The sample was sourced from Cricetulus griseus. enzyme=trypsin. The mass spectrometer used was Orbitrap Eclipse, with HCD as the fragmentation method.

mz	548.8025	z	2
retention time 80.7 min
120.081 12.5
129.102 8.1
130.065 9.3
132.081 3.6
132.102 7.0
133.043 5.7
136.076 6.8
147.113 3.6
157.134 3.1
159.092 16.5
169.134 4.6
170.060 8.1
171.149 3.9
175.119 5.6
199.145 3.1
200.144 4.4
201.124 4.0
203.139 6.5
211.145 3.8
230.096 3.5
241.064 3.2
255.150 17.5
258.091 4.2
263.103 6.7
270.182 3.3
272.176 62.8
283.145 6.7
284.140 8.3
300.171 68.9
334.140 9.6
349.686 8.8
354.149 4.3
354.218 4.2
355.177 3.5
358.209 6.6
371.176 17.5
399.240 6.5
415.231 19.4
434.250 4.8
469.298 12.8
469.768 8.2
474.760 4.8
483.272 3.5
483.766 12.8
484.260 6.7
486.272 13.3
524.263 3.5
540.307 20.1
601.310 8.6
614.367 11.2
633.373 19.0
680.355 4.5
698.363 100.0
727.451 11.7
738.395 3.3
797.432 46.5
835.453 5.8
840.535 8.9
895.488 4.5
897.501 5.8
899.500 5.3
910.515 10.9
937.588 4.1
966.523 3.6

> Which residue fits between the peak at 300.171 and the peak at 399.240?
The gap amounts to 99.069; the matching residue is valine (V) at residue mass 99.068.

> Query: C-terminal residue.
It is lysine (K).

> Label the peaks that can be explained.
129.10: y1-H2O | 147.11: y1 | 159.09: imm. W | 272.18: a2 | 284.14: int. PW | 300.17: b2 | 349.69: y6²⁺ | 358.21: y3 | 399.24: b3 | 415.23: y4 | 601.31: y5 | 698.36: y6 | 797.43: y7 | 910.52: y8

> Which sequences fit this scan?
WLVPWGPNK
Match probability: 0.99
Close rivals: none in contention

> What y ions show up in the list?
y1, y3, y4, y5, y6, y7 and y8.

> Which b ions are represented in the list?
b2 and b3.

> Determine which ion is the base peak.
m/z 698.363 = y6; the last 6 residues (PWGPNK), charge 1+.